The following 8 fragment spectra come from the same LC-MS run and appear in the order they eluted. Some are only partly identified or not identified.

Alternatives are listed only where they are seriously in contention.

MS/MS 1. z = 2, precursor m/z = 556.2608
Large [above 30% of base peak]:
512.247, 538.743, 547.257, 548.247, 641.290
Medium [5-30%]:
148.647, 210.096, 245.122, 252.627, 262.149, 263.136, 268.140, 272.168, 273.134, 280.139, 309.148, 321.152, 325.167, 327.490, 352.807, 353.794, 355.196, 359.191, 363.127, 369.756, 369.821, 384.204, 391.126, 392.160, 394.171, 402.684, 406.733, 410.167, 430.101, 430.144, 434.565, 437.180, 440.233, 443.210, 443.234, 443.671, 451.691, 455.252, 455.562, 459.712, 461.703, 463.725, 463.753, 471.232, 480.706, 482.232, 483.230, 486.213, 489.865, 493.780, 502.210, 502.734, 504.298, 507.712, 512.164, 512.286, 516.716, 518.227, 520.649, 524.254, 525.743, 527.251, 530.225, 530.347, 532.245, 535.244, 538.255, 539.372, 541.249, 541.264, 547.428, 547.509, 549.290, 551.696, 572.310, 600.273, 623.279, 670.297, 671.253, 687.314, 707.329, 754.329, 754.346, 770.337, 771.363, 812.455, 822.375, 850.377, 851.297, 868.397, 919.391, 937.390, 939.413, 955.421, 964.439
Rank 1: [+57.0215]-QREESYSR
P(correct): 85%
Competing matches: none of these (confidence 15%)
Peak annotations: 245.12 [y2-NH3]; 262.15 [y2]; 321.15 [y5++]; 325.17 [b2-NH3]; 443.23 [a3]; 463.73 [y7++]; 471.23 [b3]; 512.25 [y4]; 547.26 [p-H2O++]; 600.27 [b4]; 623.28 [y5-H2O]; 641.29 [y5]; 687.31 [b5]; 770.34 [y6]; 822.38 [a6]; 850.38 [b6]; 919.39 [b7-H2O]; 937.39 [b7]

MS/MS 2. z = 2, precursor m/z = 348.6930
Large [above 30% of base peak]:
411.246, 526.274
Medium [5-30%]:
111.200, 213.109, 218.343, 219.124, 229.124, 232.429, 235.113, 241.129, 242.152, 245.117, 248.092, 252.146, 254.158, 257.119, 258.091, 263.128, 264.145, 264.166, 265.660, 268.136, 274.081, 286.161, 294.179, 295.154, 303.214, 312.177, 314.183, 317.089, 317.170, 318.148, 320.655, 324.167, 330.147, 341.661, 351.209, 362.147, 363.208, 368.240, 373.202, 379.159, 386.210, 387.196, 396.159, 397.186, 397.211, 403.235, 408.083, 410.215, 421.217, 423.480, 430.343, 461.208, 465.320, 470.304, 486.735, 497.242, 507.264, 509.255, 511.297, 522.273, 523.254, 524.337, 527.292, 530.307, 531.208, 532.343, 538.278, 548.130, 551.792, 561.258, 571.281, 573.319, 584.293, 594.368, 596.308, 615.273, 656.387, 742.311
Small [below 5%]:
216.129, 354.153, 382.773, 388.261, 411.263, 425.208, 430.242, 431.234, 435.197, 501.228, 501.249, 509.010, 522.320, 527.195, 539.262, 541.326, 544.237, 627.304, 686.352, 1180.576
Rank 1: [+57.0215]-GAAPAPR
P(correct): 25%
Competing matches: none of these (confidence 75%)
Peak annotations: 257.12 [b3]; 425.21 [b5]; 511.30 [y5]; 522.27 [b6]

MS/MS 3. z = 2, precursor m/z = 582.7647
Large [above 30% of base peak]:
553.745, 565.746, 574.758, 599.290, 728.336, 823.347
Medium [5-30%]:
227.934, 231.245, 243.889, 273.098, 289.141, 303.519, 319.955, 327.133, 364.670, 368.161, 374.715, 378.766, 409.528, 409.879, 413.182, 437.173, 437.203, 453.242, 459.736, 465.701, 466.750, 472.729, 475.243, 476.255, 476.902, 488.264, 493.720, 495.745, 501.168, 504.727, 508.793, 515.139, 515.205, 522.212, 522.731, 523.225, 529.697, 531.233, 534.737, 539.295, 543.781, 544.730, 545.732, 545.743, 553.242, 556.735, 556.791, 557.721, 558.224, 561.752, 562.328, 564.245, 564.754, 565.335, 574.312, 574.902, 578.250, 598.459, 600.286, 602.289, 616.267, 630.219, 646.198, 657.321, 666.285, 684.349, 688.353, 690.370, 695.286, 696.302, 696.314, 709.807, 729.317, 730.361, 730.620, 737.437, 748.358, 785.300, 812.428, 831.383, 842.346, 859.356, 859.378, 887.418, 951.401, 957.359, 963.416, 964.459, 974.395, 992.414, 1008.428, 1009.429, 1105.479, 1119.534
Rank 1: [+57.0215]-RQQEEMMR
P(correct): 55%
Competing matches: none of these (confidence 45%)
Peak annotations: 364.67 [b5++]; 437.20 [y3]; 599.29 [b4]; 695.29 [y5]; 728.34 [b5]; 823.35 [y6]; 831.38 [a6]; 842.35 [b6-NH3]; 859.38 [b6]; 951.40 [y7]

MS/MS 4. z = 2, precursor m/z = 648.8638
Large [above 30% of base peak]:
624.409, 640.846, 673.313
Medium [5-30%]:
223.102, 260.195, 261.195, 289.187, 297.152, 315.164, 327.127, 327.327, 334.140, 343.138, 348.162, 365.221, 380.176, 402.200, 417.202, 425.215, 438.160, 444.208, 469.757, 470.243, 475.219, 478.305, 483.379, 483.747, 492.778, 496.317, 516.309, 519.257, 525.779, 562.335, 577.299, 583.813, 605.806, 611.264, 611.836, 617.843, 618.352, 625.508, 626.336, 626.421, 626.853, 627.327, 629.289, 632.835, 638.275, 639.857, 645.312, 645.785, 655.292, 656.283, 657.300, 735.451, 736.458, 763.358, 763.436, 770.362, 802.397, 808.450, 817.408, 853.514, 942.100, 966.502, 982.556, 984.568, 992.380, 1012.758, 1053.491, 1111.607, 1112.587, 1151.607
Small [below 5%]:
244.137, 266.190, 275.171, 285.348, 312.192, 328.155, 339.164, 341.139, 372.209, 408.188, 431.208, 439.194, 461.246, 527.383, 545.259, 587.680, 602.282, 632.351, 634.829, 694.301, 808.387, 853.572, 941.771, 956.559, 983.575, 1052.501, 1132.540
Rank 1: [+57.0215]-KEETQPPVALK
P(correct): 75%
Competing matches: K[+57.0215]EETQPPVALK (confidence 10%)
These differ only in where the modification sits.
Peak annotations under the best match: 260.20 [y2]; 297.15 [b2-H2O]; 315.16 [b2]; 328.16 [b5-H2O++]; 365.22 [internal PPVA]; 425.22 [b7-H2O++]; 444.21 [b3]; 478.31 [internal PPVAL]; 483.75 [b8++]; 519.26 [b9++]; 545.26 [b4]; 624.41 [y6]; 639.86 [p-H2O++]; 655.29 [b5-H2O]; 656.28 [b5-NH3]; 673.31 [b5]; 735.45 [y7-NH3]; 770.36 [b6]; 853.51 [y8]; 966.50 [b8]; 982.56 [y9]; 1111.61 [y10]

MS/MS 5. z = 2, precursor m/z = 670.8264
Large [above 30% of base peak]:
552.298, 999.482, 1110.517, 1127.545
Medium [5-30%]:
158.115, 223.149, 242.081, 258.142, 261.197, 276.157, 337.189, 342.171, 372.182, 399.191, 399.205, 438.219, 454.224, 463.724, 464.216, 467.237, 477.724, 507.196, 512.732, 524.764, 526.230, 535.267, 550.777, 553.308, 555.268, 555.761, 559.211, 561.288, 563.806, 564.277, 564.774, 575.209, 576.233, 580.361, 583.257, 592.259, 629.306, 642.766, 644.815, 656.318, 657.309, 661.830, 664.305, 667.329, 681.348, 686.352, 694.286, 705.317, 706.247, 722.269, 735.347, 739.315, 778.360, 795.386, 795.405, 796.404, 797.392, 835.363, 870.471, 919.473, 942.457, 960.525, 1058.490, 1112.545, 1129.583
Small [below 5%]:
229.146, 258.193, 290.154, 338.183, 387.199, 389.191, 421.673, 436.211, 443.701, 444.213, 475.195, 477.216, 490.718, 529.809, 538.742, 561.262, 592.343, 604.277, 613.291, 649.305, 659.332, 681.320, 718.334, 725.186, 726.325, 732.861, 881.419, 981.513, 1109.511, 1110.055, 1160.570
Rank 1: [+57.0215]-GVQGFQDYIEK
P(correct): 70%
Competing matches: none of these (confidence 30%)
Peak annotations: 258.14 [y2-H2O]; 276.16 [y2]; 342.17 [b3]; 389.19 [y6-H2O++]; 399.21 [b4]; 535.27 [y4-NH3]; 552.30 [y4]; 555.27 [y9-H2O++]; 555.76 [y9-NH3++]; 564.28 [y9++]; 656.32 [b6-H2O]; 657.31 [b6-NH3]; 661.83 [p-H2O++]; 667.33 [y5]; 778.36 [y6-NH3]; 795.39 [y6]; 942.46 [y7]; 999.48 [y8]; 1109.51 [y9-H2O]; 1110.52 [y9-NH3]; 1127.55 [y9]

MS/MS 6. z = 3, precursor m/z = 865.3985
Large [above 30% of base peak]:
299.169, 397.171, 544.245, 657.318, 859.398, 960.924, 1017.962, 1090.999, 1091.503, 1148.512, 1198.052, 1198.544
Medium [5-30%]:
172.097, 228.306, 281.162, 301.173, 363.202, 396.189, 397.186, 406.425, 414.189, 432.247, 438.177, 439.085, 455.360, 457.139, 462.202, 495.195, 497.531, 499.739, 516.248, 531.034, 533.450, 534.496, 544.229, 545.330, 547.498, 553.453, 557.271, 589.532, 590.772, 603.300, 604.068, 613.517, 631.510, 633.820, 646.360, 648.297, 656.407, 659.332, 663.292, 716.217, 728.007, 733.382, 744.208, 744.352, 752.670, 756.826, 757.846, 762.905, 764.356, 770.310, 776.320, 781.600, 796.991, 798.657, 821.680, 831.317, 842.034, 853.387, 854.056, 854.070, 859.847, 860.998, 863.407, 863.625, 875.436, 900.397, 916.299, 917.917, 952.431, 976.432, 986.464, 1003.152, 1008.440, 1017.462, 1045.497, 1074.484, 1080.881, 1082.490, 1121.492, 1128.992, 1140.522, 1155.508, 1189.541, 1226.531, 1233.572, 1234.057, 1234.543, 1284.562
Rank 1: QAVDFLSNEGH[+57.0215]IYSTVDDDHFK
P(correct): 70%
Competing matches: none of these (confidence 30%)
Peak annotations: 281.16 [b3-H2O]; 299.17 [b3]; 396.19 [b4-H2O]; 397.17 [b4-NH3]; 495.20 [internal NEGH[+57.0215]]; 544.25 [b5-NH3]; 657.32 [b6-NH3]; 744.35 [b7-NH3]; 757.85 [b13-NH3++]; 776.32 [y6]; 859.40 [p-H2O+++]; 875.44 [b8]; 960.92 [y16++]; 976.43 [y8]; 986.46 [b9-H2O]; 1008.44 [y17-H2O++]; 1017.46 [y17++]; 1082.49 [b19++]; 1091.00 [y18++]; 1091.50 [y18++ 13C]; 1148.51 [y19++]; 1189.54 [y20-NH3++]; 1198.05 [y20++]; 1198.54 [y20++ 13C]; 1226.53 [y10]; 1233.57 [y21++]

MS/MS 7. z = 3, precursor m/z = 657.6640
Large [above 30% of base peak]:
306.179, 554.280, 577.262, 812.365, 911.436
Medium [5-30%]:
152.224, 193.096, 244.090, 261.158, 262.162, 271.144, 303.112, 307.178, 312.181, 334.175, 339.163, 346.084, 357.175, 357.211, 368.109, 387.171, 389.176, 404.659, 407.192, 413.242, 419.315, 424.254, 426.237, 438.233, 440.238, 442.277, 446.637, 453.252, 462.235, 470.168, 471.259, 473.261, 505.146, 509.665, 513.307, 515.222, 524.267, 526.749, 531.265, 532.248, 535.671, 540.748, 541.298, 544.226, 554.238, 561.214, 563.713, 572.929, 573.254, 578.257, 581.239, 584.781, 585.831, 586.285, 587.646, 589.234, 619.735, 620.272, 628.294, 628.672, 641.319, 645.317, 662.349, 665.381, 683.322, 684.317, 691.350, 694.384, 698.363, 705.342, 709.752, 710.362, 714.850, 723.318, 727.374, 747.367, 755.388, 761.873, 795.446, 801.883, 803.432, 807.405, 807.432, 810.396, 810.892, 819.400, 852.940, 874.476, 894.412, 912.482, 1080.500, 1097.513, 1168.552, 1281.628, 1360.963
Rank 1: [+57.0215]-YLQDLLAWVEENQHR
P(correct): 75%
Competing matches: none of these (confidence 25%)
Peak annotations: 193.10 [a1]; 306.18 [a2]; 312.18 [y2]; 334.18 [b2]; 357.18 [internal LQD]; 413.24 [internal DLLA]; 440.24 [y3]; 462.24 [b3]; 540.75 [y8-NH3++]; 554.28 [y4]; 577.26 [b4]; 584.78 [y9++]; 641.32 [y10++]; 683.32 [y5]; 755.39 [y12++]; 803.43 [b6]; 810.40 [y13-H2O++]; 810.89 [y13-NH3++]; 812.37 [y6]; 819.40 [y13++]; 874.48 [b7]; 894.41 [y7-NH3]; 911.44 [y7]; 1080.50 [y8-NH3]; 1097.51 [y8]; 1168.55 [y9]; 1281.63 [y10]

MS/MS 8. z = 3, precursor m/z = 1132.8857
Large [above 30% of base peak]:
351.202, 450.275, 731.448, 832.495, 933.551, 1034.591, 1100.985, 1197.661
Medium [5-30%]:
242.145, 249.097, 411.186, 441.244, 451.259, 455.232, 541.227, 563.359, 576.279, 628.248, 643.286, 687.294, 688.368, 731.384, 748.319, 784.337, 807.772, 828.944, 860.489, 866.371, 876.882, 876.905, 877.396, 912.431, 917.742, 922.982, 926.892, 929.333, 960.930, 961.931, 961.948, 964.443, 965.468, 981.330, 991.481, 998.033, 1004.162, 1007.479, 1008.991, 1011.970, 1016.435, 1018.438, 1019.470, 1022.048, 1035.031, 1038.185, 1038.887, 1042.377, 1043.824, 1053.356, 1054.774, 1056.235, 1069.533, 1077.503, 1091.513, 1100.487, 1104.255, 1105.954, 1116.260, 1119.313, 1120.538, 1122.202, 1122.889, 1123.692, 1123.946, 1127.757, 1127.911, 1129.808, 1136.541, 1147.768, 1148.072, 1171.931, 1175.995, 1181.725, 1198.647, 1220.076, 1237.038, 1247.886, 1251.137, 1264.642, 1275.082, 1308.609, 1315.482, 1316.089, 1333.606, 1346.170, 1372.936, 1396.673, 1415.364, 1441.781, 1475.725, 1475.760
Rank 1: INEAFIEM[+15.9949]ATTEDAQAAVDYYTTTPALVFGK
P(correct): 90%
Peak annotations: 351.20 [y3]; 411.19 [b4-NH3]; 450.28 [y4]; 563.36 [y5]; 688.37 [b6]; 731.45 [y7]; 832.50 [y8]; 922.98 [y17++]; 933.55 [y9]; 964.44 [b8]; 1007.48 [y19-NH3++]; 1034.59 [y10]; 1136.54 [b10]; 1197.66 [y11]; 1475.73 [y13]

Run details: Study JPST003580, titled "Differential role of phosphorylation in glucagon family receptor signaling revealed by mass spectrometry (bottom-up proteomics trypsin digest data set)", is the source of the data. Organism of origin: Homo sapiens. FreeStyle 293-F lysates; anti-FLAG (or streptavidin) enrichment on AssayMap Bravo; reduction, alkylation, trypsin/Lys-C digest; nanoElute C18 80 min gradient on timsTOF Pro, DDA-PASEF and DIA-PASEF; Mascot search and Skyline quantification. Cleavage enzyme: trypsin.